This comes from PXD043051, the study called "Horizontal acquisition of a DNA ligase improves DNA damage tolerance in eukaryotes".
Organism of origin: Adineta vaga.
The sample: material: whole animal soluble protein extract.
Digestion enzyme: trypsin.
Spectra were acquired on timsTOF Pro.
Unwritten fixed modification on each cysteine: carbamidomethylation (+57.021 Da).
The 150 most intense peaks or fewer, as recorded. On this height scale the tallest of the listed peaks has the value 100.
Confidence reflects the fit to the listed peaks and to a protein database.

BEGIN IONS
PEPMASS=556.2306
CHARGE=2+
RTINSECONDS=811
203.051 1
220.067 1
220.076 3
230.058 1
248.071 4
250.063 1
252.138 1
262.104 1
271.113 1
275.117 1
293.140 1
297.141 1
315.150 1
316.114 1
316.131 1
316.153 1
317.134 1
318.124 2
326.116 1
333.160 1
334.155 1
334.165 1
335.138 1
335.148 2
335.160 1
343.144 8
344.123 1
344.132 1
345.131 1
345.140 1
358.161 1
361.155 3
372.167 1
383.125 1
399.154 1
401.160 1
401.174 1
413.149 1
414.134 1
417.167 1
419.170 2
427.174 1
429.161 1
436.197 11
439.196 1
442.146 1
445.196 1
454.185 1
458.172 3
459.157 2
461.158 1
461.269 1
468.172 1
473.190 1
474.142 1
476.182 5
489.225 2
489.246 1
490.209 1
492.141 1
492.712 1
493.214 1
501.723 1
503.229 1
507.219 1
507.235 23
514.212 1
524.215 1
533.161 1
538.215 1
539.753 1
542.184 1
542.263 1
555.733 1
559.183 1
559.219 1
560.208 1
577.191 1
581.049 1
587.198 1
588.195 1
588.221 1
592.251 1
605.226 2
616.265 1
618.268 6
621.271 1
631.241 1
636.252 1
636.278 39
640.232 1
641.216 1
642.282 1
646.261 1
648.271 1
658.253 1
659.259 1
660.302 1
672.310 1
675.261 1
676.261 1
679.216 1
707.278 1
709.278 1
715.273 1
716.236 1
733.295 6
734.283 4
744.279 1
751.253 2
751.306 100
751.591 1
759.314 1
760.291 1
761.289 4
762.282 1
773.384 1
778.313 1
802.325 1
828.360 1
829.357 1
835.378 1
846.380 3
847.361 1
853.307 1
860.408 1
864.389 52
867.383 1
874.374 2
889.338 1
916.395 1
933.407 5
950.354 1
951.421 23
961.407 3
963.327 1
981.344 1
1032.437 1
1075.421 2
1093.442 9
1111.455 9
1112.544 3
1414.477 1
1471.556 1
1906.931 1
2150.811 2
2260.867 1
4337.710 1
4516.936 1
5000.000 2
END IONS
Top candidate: CSIDEATCR (99%)
Monoisotopic mass: 1110.4434 Da | Error: +2.9 ppm | Matched intensity: 79% | Cleavages seen: 7 of 8 | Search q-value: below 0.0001 | Precursor neutral mass: 1110.447 Da
Labelled peaks:
751.31  y6
864.39  y7
636.28  y5
507.24  y4
951.42  y8
436.20  y3
1111.46  p
343.14  b3-H2O
618.27  y5-H2O
733.30  y6-H2O
476.18  b4
933.41  y8-H2O
248.07  b2
734.28  y6-NH3
220.08  a2
361.16  b3
846.38  y7-H2O
458.17  b4-H2O
318.12  y2-NH3
419.17  y3-NH3
605.23  b5
335.15  y2
489.23  y4-H2O
230.06  b2-H2O
490.21  y4-NH3
658.25  b6-H2O
333.16  a3
847.36  y7-NH3
358.16  IDE internal
316.11  DEA internal
659.26  b6-H2O iso1
316.15  SID internal
445.20  SIDE internal